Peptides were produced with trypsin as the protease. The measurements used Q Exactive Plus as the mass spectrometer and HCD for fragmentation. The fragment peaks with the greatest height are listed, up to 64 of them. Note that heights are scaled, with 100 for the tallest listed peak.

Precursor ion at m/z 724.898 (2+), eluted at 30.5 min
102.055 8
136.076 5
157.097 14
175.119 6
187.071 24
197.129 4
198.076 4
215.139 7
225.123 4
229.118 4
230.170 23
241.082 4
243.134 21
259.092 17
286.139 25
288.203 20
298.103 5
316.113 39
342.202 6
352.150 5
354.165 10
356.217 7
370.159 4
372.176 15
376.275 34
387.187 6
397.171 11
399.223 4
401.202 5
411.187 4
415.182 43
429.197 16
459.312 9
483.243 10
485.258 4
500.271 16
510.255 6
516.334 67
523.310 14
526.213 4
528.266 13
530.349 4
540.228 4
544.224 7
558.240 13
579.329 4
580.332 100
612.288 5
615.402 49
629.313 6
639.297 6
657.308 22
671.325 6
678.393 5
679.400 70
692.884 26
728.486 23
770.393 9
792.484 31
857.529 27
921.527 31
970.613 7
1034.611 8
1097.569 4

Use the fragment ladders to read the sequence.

Neutral mass 1447.781 Da (precursor m/z 724.898, 2+).

y series, reading in from the C-terminus, initial value water plus a proton (19.018):
y1 376.275: +357.257 = K(+229.16)
y2 523.310: +147.035 = M(+15.99)
y3 580.332: +57.022 = G
y4 679.400: +99.068 = V
y5 792.484: +113.084 = L/I
y6 921.527: +129.043 = E
y7 1034.611: +113.084 = L/I
From the last y ion to the intact peptide (MH+): 414.18 = residues not identified by this step

For the b series, read from the N-terminus and start from a proton (1.007):
b(n) 157.097: +156.090 = possibly R, or G + V
b(n) 286.139: +129.042 = E
b(n) 415.182: +129.043 = E
b(n) 528.266: +113.084 = L/I
b(n) 657.308: +129.042 = E
b(n) 770.393: +113.085 = L/I

These singly charged ions give only part of the sequence: [gap 156.090]EELELVGM[Oxidation]K[TMT6plex]. Leu and Ile weigh the same, so both are written L.

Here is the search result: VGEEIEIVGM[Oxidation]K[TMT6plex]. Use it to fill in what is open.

Gap 156.090 -> VG (156.090)
Its calculated mass is 1447.780 Da, and the precursor gives 1447.781.

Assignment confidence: very strong, 99%
Peak assignments:
y3	580.33
y4	679.40
y3-CH4SO	516.33
y4-CH4SO	615.40
b4	415.18
internal GEE	316.11
y1	376.28
y5	792.48
y6	921.53
y6-CH4SO	857.53
b3	286.14
internal GE	187.07
y5-CH4SO	728.49
whole tag	230.17
b6	657.31
internal EI	243.13
internal EE	259.09
internal GEEI	429.20
a5	500.27
internal EEI	372.18
b2	157.10
y2	523.31
b5	528.27
b4-H2O	397.17
internal EEI-H2O	354.17
y2-CH4SO	459.31
b7	770.39
y7	1034.61
E immonium	102.06
internal EI-CO	215.14
y7-CH4SO	970.61
internal IEI	356.22
a6	629.31
internal EIV	342.20
b6-H2O	639.30
b5-H2O	510.26
a4	387.19
internal GEE-H2O	298.10
internal EE-H2O	241.08
internal EIVG	399.22
internal EI-H2O	225.12
internal EIEI	485.26